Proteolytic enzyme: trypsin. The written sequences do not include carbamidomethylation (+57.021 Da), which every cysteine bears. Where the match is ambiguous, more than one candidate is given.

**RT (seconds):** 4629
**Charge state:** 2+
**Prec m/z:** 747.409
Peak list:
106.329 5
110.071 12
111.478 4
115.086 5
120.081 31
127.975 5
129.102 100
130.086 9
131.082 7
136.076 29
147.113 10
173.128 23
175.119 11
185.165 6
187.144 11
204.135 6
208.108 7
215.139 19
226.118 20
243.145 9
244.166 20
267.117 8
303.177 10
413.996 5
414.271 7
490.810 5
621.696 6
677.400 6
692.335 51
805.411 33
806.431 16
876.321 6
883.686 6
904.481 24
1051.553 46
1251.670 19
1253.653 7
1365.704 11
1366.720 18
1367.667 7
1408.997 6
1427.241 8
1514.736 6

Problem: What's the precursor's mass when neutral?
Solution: Taking the proton mass 1.00728 off the m/z and then multiplying by 2 gives 1492.803 Da.

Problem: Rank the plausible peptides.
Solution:
1. KNSLFVLPYEQR, probability 0.99

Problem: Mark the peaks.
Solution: y5 at 692.34 | y8 at 1051.55 | y6 at 805.41 | immonium F at 120.08 | immonium Y at 136.08 | y7 at 904.48 | b2-NH3 at 226.12 | y10 at 1251.67 | y1 at 175.12 | y11 at 1365.70 | y2 at 303.18 | b2 at 243.15

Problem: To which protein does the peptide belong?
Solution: phospholipase D (AM496_02630, A0ABD4B6I4, Helicobacter pylori), residues 24 to 35; number of other genes with the same peptide: 16.

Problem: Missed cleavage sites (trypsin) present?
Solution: 1 skipped, after K1.